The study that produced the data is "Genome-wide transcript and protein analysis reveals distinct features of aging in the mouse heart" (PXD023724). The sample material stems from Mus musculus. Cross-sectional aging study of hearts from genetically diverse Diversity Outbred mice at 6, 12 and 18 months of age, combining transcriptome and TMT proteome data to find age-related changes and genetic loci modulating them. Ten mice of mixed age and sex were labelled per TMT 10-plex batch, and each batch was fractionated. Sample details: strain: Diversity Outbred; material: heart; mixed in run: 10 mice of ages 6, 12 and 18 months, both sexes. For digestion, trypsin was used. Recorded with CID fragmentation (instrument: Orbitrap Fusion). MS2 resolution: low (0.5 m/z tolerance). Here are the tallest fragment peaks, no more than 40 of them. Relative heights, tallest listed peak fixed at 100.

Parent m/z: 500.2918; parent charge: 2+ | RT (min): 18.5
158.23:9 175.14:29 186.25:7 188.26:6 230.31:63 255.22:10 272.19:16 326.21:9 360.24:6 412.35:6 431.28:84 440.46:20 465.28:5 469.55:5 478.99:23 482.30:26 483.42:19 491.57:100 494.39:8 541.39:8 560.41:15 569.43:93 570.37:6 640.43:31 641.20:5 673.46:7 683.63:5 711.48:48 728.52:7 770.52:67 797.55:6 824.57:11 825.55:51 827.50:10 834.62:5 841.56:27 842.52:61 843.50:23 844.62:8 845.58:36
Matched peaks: 175.14: y1; 360.24: y3; 431.28: y4; 560.41: y5; 673.46: y6; 440.46: b2; 569.43: b3; 640.43: b4; 711.48: b5; 825.55: b6; 158.23: y1-NH3; 272.19: y2-NH3; 412.35: a2; 541.39: a3; 797.55: a6; 491.57: precursor-H2O++; 570.37: b3 isotope
Match: (tmt)-PLEAANR
Conf.: 0.99
Modified residues: a TMT 6/10/11-plex tag on the N-terminus
Formula: C40[13C]4H75N12[15N]O13
Calculated mass: 998.5712 Da
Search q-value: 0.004
Source protein: Titin (Ttn, A2ASS6)